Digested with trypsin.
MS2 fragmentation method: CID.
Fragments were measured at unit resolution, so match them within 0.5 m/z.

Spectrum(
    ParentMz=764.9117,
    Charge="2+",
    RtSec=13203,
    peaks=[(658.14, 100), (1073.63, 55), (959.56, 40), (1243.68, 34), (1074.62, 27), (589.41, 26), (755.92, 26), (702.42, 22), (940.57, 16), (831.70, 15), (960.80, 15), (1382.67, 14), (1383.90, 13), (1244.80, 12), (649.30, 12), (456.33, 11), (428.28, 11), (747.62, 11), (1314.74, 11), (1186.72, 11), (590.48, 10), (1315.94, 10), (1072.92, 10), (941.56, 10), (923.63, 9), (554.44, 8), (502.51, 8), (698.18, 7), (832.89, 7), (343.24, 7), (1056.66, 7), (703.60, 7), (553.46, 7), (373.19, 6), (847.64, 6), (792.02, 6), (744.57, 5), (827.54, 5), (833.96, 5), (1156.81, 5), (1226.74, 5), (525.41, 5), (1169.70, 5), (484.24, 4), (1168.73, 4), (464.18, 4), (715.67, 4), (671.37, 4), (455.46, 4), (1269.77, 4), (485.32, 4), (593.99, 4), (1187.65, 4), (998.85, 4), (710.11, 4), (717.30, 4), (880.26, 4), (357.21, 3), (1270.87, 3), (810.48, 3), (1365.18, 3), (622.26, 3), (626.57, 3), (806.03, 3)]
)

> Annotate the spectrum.
373.19 is y3+ +LLK; 502.51 is y4+ +E; 589.41 is y5+ +S; 702.42 is y6+ +L; 831.70 is y7+ +E; 959.56 is y8+ +Q; 1073.63 is y9+ +N; 1186.72 is y10+ +L; 593.99 is y10++; 1243.68 is y11+ +G; 1314.74 is y12+ +A; 658.14 is y12++; 343.24 is b4+; 456.33 is b5+ +L; 827.54 is b8+ +NQE; 940.57 is b9+ +L; 1269.77 is b12+ +SEL; 1382.67 is b13+ +L; 1056.66 is y9-NH3+; 1168.73 is y10-H2O+; 1169.70 is y10-NH3+; 1226.74 is y11-NH3+; 553.46 is b6-NH3+; 810.48 is b8-NH3+; 428.28 is a5+; 755.92 is p-H2O++; 590.48 is y5+ M+1; 703.60 is y6+ M+1; 832.89 is y7+ M+1; 1074.62 is y9+ M+1; 1187.65 is y10+ M+1; 1244.80 is y11+ M+1; 1270.87 is b12+ M+1; 1315.94 is y12+ M+1

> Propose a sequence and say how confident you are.
DVAGLNQELSELLK
Certainty: 0.99

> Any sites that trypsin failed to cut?
Missed cleavages: none.